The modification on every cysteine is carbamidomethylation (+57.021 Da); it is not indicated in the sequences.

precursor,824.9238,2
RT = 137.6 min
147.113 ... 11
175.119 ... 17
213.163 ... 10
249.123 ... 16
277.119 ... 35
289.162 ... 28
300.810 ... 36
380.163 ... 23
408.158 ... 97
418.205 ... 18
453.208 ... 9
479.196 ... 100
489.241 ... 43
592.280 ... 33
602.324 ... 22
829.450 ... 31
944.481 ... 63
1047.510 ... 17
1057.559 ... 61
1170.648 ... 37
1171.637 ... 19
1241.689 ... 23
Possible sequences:
#1 (+27.99)-TFMALLDNLLAENR (75%)
#2 T(+27.99)FMALLDNLLAENR (15%)
These differ only in where the modification sits.
Precursor neutral mass: 1647.833 Da
Peak identities under the best match: 175.119: y1 +R | 289.162: y2 +N | 418.205: y3 +E | 489.241: y4 +A | 602.324: y5 +L | 829.450: y7 +NL | 944.481: y8 +D | 1057.559: y9 +L | 1170.648: y10 +L | 1241.689: y11 +A | 277.119: b2 +(+27.99)-TF | 408.158: b3 +M | 479.196: b4 +A | 592.280: b5 +L | 1047.510: b9 | 249.123: a2 | 380.163: a3

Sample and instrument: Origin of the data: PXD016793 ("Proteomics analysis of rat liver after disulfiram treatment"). Species: Rattus norvegicus. The sample: strain: Sprague-Dawley; material: liver; treatment: disulfiram; dose: 100 mg/kg body weight; medium: standard diet; time: 12 weeks. Peptides were produced with trypsin as the protease. Instrument: Q Exactive, HCD.